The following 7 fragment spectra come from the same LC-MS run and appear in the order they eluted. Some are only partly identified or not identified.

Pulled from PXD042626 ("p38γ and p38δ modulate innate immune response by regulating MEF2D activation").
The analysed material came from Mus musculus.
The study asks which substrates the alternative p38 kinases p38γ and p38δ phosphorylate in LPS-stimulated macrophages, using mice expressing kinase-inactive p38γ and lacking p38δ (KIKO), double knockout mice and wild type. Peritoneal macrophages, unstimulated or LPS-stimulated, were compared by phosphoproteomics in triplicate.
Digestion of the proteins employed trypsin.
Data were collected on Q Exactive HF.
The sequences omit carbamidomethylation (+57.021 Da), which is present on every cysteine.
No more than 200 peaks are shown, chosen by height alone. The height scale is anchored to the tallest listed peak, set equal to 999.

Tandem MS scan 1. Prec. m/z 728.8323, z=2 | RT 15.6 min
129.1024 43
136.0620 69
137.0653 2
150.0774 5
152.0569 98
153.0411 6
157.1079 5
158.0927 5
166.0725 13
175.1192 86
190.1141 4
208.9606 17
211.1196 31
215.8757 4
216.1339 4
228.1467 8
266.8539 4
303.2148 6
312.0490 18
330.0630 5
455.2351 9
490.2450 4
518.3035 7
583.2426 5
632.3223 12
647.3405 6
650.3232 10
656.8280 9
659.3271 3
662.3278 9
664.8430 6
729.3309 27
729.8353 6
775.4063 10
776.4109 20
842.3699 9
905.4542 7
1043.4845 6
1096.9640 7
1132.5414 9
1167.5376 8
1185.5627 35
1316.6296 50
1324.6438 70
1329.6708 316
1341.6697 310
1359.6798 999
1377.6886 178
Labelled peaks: 175.1192 (y1 +R), 303.2148 (y2 +K), 518.3035 (y4 +QS), 647.3405 (y5 +E), 775.4063 (y7 +GA), 228.1467 (b2 +AR), 157.1079 (y1-H2O), 158.0927 (y1-NH3), 211.1196 (b2-NH3), 455.2351 (b5-H3PO4)
Peptide call: ARASS[Phospho]EGAEQSKR
Reliability: 0.20
Close rivals: ARASSEGAEQS[Phospho]KR (0.20); ARAS[Phospho]SEGAEQSKR (0.15)
The site of the modification is ambiguous.

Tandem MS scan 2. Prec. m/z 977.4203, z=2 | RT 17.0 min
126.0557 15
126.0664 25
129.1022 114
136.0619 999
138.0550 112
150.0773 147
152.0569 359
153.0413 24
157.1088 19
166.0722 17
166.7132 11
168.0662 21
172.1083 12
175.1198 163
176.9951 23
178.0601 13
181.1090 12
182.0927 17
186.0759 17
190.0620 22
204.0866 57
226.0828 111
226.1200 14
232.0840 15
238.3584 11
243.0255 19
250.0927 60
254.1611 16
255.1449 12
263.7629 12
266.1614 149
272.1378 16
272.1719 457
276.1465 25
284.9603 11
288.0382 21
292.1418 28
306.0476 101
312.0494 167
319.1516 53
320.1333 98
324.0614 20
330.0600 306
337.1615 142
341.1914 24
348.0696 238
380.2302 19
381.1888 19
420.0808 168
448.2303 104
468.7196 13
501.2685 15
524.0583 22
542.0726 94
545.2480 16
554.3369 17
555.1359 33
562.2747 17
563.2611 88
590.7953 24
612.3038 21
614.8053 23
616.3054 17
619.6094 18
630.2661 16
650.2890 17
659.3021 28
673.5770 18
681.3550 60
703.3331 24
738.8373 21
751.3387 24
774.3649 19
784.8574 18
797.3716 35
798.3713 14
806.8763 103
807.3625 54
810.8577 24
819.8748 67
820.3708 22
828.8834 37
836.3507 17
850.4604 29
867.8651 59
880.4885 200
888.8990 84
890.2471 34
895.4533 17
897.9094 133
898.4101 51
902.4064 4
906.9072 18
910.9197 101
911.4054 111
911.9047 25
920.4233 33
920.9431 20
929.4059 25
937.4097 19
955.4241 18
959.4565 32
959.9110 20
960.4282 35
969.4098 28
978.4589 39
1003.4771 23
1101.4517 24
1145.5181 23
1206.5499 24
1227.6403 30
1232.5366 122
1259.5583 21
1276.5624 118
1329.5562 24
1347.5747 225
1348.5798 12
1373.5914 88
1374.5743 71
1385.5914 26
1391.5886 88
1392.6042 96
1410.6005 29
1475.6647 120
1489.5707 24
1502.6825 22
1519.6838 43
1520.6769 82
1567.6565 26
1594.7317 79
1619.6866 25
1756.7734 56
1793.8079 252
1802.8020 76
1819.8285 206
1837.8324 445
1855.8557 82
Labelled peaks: 175.1198 (y1 +R), 272.1719 (y2 +P), 1101.4517 (y10), 1374.5743 (y13 +SGE), 1489.5707 (y14 +D), 337.1615 (b3 +QAH), 157.1088 (y1-H2O), 254.1611 (y2-H2O), 255.1449 (y2-NH3), 341.1914 (y3-H3PO4), 616.3054 (y6-H3PO4), 703.3331 (y7-H3PO4), 774.3649 (y8-H3PO4), 1003.4771 (y10-H3PO4), 1276.5624 (y13-H3PO4), 1391.5886 (y14-H3PO4), 1519.6838 (y15-H3PO4), 828.8834 (y16-H3PO4++), 182.0927 (b2-H2O), 319.1516 (b3-H2O), 320.1333 (b3-NH3), 448.2303 (b4-NH3), 562.2747 (b5-H2O), 563.2611 (b5-NH3), 650.2890 (b6-NH3), 836.3507 (b8-NH3), 937.4097 (b9-NH3), 468.7196 (b9-H2O++), 172.1083 (a2)
Peptide call: QAHKDSGETQASSSTS[Phospho]PR
Reliability: 0.90
Close rivals: none

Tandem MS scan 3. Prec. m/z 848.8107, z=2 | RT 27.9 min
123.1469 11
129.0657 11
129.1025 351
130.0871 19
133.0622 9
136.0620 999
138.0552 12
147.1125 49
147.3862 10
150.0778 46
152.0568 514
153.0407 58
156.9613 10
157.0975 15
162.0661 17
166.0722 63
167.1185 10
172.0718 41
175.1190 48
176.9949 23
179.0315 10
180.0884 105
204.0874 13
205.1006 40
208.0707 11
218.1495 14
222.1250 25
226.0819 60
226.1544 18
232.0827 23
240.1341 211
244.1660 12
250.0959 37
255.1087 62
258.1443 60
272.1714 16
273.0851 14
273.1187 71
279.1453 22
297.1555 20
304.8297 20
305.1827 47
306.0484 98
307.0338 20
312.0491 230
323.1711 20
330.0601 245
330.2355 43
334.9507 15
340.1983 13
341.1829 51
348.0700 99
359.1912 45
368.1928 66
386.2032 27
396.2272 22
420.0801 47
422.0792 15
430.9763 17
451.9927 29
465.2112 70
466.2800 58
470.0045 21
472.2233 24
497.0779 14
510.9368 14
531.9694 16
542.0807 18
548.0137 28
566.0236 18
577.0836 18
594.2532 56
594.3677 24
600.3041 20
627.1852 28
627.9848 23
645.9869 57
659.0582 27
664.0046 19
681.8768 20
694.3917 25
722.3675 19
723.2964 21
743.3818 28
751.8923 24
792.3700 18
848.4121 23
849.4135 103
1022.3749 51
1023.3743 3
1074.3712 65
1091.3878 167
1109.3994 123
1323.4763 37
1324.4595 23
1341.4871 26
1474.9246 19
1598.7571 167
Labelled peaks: 147.1125 (y1 +K), 218.1495 (y2 +A), 305.1827 (y3 +S), 465.2112 (y4 +C), 594.2532 (y5 +E), 723.2964 (y6 +E), 258.1443 (b2 +EK), 359.1912 (b3 +T), 129.1025 (y1-H2O), 130.0871 (y1-NH3), 1022.3749 (y9-H3PO4), 1109.3994 (y10-H3PO4), 1341.4871 (y12-H3PO4), 240.1341 (b2-H2O), 341.1829 (b3-H2O), 472.2233 (b4-H2O), 1023.3743 (y9-H3PO4 isotope)
Peptide call: EKTMSS[Phospho]DDEECSAK
Reliability: 0.75
Close rivals: EKTMS[Phospho]SDDEECSAK (0.25)
The site of the modification is ambiguous.

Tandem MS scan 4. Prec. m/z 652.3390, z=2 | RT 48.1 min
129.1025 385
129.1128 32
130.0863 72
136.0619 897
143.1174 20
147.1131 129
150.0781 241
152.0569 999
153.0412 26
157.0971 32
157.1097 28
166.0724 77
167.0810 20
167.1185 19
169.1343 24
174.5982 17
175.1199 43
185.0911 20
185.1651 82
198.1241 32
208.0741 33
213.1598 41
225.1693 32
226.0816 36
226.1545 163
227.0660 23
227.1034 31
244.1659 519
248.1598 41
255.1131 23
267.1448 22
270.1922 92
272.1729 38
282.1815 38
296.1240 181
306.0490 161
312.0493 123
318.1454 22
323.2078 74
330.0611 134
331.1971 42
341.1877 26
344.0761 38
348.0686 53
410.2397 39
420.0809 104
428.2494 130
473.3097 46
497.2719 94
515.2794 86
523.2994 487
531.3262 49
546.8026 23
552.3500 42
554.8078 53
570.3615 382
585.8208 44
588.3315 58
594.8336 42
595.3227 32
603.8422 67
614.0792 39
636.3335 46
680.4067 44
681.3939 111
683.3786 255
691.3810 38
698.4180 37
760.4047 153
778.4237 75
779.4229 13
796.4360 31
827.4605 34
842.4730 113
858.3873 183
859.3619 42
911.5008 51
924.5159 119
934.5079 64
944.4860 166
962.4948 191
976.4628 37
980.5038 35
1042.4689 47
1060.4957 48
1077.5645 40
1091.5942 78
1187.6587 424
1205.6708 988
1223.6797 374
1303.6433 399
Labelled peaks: 147.1131 (y1 +K), 248.1598 (y2 +T), 473.3097 (y4 +PK), 570.3615 (y5 +P), 698.4180 (y6 +Q), 827.4605 (y7 +E), 924.5159 (y8 +P), 213.1598 (b2 +LV), 129.1025 (y1-H2O), 130.0863 (y1-NH3), 552.3500 (y5-H2O), 680.4067 (y6-H2O), 681.3939 (y6-NH3), 497.2719 (y9-H3PO4++), 546.8026 (y10-H3PO4++), 282.1815 (b3-H3PO4), 636.3335 (b6-H3PO4), 185.1651 (a2)
Peptide call: LVS[Phospho]PEQPPKTK
Reliability: 0.90
Close rivals: none

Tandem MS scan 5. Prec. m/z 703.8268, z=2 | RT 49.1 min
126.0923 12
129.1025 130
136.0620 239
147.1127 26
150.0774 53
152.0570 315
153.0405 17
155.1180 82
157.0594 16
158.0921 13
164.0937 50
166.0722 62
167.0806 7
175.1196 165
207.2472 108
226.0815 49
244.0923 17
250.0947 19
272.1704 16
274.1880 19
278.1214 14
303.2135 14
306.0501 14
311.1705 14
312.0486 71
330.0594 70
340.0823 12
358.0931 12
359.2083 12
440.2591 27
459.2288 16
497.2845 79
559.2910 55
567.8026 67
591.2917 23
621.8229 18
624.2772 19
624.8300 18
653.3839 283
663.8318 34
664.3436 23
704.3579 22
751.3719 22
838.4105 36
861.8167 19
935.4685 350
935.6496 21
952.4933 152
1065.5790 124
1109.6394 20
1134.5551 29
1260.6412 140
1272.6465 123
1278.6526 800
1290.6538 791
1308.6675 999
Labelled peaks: 175.1196 (y1 +R), 440.2591 (y4 +PPA), 497.2845 (y5 +G), 653.3839 (y6 +R), 952.4933 (y9 +PSD), 1065.5790 (y10 +L), 158.0921 (y1-NH3), 751.3719 (y7-NH3), 838.4105 (y8-NH3), 935.4685 (y9-NH3), 567.8026 (y11-H3PO4++), 157.0594 (b2-H2O), 244.0923 (b3-H3PO4), 1134.5551 (b12-H3PO4)
Peptide call: SSS[Phospho]LPSDRGPPAR
Reliability: 0.70
Close rivals: S[Phospho]SSLPSDRGPPAR (0.20); SS[Phospho]SLPSDRGPPAR (0.05)
The site of the modification is ambiguous.

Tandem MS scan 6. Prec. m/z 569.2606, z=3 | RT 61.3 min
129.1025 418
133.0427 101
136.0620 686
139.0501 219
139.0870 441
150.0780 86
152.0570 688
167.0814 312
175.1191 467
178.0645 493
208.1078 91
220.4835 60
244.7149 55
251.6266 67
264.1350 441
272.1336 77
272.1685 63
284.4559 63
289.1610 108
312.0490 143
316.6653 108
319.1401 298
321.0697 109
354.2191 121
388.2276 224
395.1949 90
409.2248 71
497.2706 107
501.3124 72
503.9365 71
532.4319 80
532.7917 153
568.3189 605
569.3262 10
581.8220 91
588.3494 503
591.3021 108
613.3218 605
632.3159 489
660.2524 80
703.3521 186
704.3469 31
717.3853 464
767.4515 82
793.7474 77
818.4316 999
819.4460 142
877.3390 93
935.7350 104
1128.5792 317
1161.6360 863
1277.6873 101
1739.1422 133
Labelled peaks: 175.1191 (y1 +R), 289.1610 (y2 +N), 388.2276 (y3 +V), 632.3159 (y5 +PM[Oxidation]), 316.6653 (y5++), 703.3521 (y6 +A), 1128.5792 (y10), 613.3218 (y11++ +P), 272.1336 (y2-NH3), 568.3189 (y5-CH4SO), 767.4515 (y7-CH4SO), 1161.6360 (y11-CH4SO), 497.2706 (int(PAEKA)), 569.3262 (y5-CH4SO isotope)
Peptide call: ESS[Phospho]PPPAEKAPM[Oxidation]VNR
Reliability: 0.70
Close rivals: ES[Phospho]SPPPAEKAPM[Oxidation]VNR (0.25)
The site of the modification is ambiguous.

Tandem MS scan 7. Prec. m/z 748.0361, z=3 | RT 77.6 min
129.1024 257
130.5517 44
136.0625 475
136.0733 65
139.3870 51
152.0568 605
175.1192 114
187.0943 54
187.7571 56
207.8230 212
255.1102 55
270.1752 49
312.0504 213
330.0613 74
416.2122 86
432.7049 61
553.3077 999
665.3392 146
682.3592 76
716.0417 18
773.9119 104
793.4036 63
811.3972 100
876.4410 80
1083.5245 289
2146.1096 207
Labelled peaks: 175.1192 (y1 +R), 553.3077 (y5), 682.3592 (y6 +E), 811.3972 (y7 +E), 1083.5245 (y10 +GSK), 255.1102 (b2-NH3), 665.3392 (b6-H3PO4)
Peptide call: DRPVS[Phospho]QPSLVGSKEEPPPSR
Reliability: 0.70
Close rivals: DRPVSQPS[Phospho]LVGSKEEPPPSR (0.10); DRPVSQPSLVGS[Phospho]KEEPPPSR (0.10)
The site of the modification is ambiguous.